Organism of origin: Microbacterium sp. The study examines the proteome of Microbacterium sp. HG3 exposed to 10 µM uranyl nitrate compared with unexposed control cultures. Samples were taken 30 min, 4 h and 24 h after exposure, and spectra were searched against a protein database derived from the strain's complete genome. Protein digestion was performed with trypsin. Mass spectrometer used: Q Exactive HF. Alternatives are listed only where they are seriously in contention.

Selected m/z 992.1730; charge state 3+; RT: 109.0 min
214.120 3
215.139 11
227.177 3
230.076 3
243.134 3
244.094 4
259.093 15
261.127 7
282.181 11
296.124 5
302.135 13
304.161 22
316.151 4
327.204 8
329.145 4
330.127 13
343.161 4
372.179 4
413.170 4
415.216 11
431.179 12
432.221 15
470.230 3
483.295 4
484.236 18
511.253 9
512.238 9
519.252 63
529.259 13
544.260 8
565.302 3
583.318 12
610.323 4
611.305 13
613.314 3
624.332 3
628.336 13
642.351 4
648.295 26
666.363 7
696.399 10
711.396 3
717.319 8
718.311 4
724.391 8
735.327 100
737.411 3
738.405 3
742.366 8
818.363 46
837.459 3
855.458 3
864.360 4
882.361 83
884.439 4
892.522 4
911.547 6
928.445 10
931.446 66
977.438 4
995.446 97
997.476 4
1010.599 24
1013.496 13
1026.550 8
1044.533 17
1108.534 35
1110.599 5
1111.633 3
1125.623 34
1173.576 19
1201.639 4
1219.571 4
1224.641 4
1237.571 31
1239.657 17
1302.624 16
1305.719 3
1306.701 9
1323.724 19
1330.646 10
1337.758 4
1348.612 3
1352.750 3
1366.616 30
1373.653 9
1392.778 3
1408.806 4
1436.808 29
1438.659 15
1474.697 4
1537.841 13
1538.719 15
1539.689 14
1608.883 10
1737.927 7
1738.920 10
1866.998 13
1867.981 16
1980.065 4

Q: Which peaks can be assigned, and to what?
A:
214.120 internal NV
215.139 internal TL
227.177 internal LL
230.076 internal DN
243.134 internal EI
259.093 internal EE
261.127 internal LM[Oxidation]
282.181 b3-H2O+
302.135 internal TAE
304.161 y2+
316.151 internal SLD
327.204 internal NVL
329.145 internal DNV
330.127 internal AEE
343.161 internal LDN
372.179 internal EEI
415.216 b4+
431.179 internal TAEE
432.221 y3+
511.253 b5-H2O+
512.238 b5-NH3+
519.252 y4+
529.259 b5+
610.323 b6-H2O+
611.305 b6-NH3+
613.314 internal PTLTAE
628.336 b6+
648.295 y5+
717.319 y6-H2O+
724.391 b7-NH3+
735.327 y6+
818.363 y7-CH4SO+
864.360 y7-H2O+
882.361 y7+
931.446 y8-CH4SO+
977.438 y8-H2O+
995.446 y8+
1010.599 b9+
1044.533 y9-CH4SO+
1108.534 y9+
1125.623 b10+
1173.576 y10-CH4SO+
1219.571 y10-H2O+
1237.571 y10+
1302.624 y11-CH4SO+
1305.719 b12-H2O+
1306.701 b12-NH3+
1323.724 b12+
1348.612 y11-H2O+
1366.616 y11+
1373.653 y12-CH4SO+
1408.806 a13+
1436.808 b13+
1474.697 y13-CH4SO+
1537.841 b14+
1538.719 y13+
1608.883 b15+
1737.927 b16+
1738.920 b16+ iso1
1866.998 b17+
1980.065 b18+

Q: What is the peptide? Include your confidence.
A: VSLDNVLLRDPTLTAEEILM[Oxidation]SESQER 99%

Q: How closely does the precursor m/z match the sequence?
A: The m/z calculates to 992.1728, so the error is +0.2 ppm.

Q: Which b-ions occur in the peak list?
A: b4, b5, b6, b9, b10, b12, b13, b14, b15, b16, b17 and b18.

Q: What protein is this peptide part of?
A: Phosphoribosylformylglycinamidine synthase subunit PurL (purL, A0AAJ5VBL7, Microbacterium maritypicum), residues 313 to 338.

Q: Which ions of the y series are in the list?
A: y2, y3, y4, y5, y6, y7, y8, y9, y10, y11 and y13.